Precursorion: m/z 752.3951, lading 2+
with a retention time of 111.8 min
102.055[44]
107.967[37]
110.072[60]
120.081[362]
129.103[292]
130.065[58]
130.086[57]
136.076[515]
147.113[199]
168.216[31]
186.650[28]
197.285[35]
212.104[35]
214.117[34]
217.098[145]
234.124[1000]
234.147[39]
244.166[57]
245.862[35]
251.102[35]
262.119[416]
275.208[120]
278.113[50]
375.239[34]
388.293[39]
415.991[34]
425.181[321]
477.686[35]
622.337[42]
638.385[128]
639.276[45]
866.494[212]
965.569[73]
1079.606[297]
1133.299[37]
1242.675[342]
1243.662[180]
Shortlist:
#1 NFYNVDISYLKK 99%
Modifications: none | Chemical formula: C71H106N16O20 | Calculated monoisotopic mass: 1502.7769 Da | Precursor mass error: -0.9 ppm | Cleavages seen: 8 of 11 | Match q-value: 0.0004 | From protein: Cathepsin B (Ctsb, P10605) | Protein positions: 46-57 | Neutral mass: 1502.776 Da | Residues the ladder does not order: N1-F2, D6-I7, S8-Y9
Fragment ions: 120.08: immonium F, 129.10: y1-H2O, 130.09: y1-NH3, 136.08: immonium Y, 147.11: y1, 214.12: int NV, 234.12: a2, 251.10: int SY, 262.12: b2, 275.21: y2, 278.11: int YN, 388.29: y3, 425.18: b3, 638.39: y5, 866.49: y7, 965.57: y8, 1079.61: y9, 1242.68: y10

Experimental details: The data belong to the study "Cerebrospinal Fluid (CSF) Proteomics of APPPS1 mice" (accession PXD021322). Source organism: Mus musculus. The digest was prepared with trypsin. MS instrument: Q Exactive | fragmentation: HCD.